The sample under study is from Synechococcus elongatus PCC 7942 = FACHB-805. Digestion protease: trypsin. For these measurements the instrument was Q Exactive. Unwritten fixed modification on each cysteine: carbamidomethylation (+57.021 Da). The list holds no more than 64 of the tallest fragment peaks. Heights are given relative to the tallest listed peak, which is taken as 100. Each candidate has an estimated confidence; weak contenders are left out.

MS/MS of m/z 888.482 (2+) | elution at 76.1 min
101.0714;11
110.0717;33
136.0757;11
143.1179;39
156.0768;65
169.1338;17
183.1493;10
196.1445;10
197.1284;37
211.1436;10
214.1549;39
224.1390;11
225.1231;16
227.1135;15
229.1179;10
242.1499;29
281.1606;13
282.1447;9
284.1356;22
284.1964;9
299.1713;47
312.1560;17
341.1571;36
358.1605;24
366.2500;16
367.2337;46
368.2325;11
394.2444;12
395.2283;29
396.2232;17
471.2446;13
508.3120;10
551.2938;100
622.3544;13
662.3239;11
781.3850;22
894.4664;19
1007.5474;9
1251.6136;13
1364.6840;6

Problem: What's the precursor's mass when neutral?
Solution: 1774.949 Da = 2 × (m/z − 1.00728).

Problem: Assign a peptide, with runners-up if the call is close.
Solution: QLGILDEIITEPLGGAH [almost certain]

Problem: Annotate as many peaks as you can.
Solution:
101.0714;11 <a1>
110.0717;33 <immonium H>
136.0757;11 <none>
143.1179;39 <none>
156.0768;65 <y1>
169.1338;17 <none>
183.1493;10 <int PL-CO>
196.1445;10 <none>
197.1284;37 <none>
211.1436;10 <int PL>
214.1549;39 <a2>
224.1390;11 <b2-H2O>
225.1231;16 <b2-NH3>
227.1135;15 <y2>
229.1179;10 <int LD>
242.1499;29 <b2>
281.1606;13 <b3-H2O>
282.1447;9 <b3-NH3>
284.1356;22 <y3>
284.1964;9 <int LGI>
299.1713;47 <b3>
312.1560;17 <none>
341.1571;36 <y4>
358.1605;24 <int LDE>
366.2500;16 <none>
367.2337;46 <none>
368.2325;11 <none>
394.2444;12 <b4-H2O>
395.2283;29 <b4-NH3>
396.2232;17 <int PLGGA>
471.2446;13 <int ILDE>
508.3120;10 <b5-NH3>
551.2938;100 <y6>
622.3544;13 <b6-H2O>
662.3239;11 <y7-H2O>
781.3850;22 <y8>
894.4664;19 <y9>
1007.5474;9 <y10>
1251.6136;13 <y12>
1364.6840;6 <none>